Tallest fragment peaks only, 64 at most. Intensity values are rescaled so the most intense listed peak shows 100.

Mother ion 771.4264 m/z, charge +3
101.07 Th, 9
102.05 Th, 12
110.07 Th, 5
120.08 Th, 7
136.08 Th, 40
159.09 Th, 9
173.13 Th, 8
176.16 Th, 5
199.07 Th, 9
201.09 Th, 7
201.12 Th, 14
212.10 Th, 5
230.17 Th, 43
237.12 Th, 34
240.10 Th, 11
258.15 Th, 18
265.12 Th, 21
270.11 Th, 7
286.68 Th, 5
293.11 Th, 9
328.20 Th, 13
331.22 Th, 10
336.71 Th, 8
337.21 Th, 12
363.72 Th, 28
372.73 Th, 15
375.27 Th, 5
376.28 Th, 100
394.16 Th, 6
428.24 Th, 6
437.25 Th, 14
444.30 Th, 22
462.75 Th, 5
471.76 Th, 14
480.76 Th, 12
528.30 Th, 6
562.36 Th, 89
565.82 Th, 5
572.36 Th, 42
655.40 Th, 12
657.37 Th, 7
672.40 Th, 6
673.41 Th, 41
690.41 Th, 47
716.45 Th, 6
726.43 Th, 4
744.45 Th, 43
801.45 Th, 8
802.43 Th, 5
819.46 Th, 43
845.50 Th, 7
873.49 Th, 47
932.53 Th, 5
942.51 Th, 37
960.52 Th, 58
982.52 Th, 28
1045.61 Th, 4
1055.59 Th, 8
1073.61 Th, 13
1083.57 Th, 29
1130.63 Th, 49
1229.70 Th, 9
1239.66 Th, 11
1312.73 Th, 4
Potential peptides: {"[+229.1629]-TIQTAESLGVTYEQWK[+229.1629]": 0.99}
Modifications: a TMT 6/10/11-plex tag on the N-terminus and a TMT 6/10/11-plex tag on K16 | Mass error: +4.7 ppm | Intensity explained: 83% | Taxon: Rattus norvegicus
Peak identities: 376.28 y1, 562.36 y2, 690.41 y3, 819.46 y4, 982.52 y5, 1083.57 y6, 1239.66 y8, 331.22 b1, 444.30 b2, 572.36 b3, 673.41 b4, 744.45 b5, 873.49 b6, 960.52 b7, 1073.61 b8, 1130.63 b9, 1229.70 b10, 672.40 y3-H2O, 801.45 y4-H2O, 802.43 y4-NH3, 655.40 b4-H2O, 726.43 b5-H2O, 942.51 b7-H2O, 1055.59 b8-H2O, 1312.73 b11-H2O, 716.45 a5, 845.50 a6, 932.53 a7, 1045.61 a8, 173.13 SL-CO internal, 201.09 AE internal, 201.12 SL internal, 237.12 TY-CO internal, 258.15 SLG internal, 265.12 TY internal, 293.11 YE internal, 394.16 TYE internal, 101.07 imm Q, 102.05 imm E, 136.08 imm Y, 159.09 imm W, 230.17 intact tag

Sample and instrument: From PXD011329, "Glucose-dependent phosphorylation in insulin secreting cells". Sample origin: Rattus norvegicus. Recorded for this sample: strain: INS-1E; material: cell lysate; medium: Krebs-Ringer bicarbonate HEPES buffer; extract: TiO2 phosphopeptide-enriched; multiplexed conditions: high glucose 16.7 mM and low glucose 2.5 mM at 5, 30 and 60 min. Cleaved with trypsin. Measurements were performed with LTQ Orbitrap Elite as the instrument.